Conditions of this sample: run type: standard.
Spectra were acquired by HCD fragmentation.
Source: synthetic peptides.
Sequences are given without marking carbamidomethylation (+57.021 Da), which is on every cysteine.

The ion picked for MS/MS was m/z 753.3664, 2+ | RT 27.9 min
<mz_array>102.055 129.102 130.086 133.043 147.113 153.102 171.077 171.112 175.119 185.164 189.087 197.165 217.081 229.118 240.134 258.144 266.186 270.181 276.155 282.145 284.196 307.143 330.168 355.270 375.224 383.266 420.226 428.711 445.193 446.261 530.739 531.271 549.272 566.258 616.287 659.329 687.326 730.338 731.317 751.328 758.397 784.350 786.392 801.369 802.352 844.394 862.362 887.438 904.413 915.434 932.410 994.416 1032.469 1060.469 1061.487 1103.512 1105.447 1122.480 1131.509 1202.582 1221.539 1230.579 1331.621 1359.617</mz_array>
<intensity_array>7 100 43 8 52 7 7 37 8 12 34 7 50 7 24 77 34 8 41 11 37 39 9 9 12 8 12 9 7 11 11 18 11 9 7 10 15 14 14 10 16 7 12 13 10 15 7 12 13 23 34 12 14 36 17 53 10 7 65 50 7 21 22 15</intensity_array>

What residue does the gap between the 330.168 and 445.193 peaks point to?
Here the gap is 115.025, a match for aspartate (D) with its residue mass of 115.027.

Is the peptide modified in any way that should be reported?
No modification to report.

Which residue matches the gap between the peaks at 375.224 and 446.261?
The separation is 71.037, consistent with alanine (A) at residue mass 71.037.

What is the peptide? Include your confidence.
SELDERAMQAVEK
Certainty: high

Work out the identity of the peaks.
147.113 y1, 276.155 y2, 375.224 y3, 446.261 y4, 531.271 y9 2+, 217.081 b2, 330.168 b3, 445.193 b4, 730.338 b6, 801.369 b7, 932.410 b8, 1060.469 b9, 530.739 b9 2+, 1131.509 b10, 566.258 b10 2+, 1230.579 b11, 1359.617 b12, 129.102 y1-H2O, 130.086 y1-NH3, 258.144 y2-H2O, 784.350 b7-NH3, 189.087 a2, 904.413 a8, 1103.512 a10, 1202.582 a11, 1331.621 a12, 171.112 internal AV, 229.118 internal LD, 102.055 immonium E